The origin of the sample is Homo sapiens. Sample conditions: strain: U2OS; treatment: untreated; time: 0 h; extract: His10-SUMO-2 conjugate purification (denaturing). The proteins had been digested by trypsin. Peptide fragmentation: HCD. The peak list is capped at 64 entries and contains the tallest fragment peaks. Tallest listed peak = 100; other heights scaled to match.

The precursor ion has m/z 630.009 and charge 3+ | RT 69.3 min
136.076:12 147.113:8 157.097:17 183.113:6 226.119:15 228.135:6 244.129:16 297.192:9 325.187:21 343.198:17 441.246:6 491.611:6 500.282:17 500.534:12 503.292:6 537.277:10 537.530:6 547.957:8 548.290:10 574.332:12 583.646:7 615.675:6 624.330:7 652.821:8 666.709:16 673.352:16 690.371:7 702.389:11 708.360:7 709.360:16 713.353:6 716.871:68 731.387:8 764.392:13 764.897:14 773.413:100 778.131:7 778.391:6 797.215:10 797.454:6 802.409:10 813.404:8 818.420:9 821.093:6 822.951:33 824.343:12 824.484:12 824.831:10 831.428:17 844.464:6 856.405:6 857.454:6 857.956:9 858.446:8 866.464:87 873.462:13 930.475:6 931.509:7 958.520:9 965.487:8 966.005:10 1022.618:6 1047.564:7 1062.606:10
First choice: (+43.01)-LSVLSQRMVEQAAREK [0.99]
PTMs: carbamylation on the N-terminus
Intensity explained: 57%
Backbone bonds with an ion: 11 of 15
Measured neutral mass: 1887.005 Da
Order not fixed by the main ion series: Q6-M8, A13-E15
Ion assignments:
773.413 → y13 2+
866.464 → y15 2+
716.871 → y12 2+
822.951 → y14 2+
325.187 → b3-H2O
157.097 → b1
343.198 → b3
831.428 → y7
244.129 → b2
673.352 → y11 2+
226.119 → b2-H2O
764.897 → y13-NH3 2+
574.332 → y5
702.389 → y6
958.520 → b8
857.956 → y15-NH3 2+
147.113 → y1
708.360 → y12-NH3 2+
624.330 → prec-NH3 3+
857.454 → y15-H2O 2+
503.292 → y4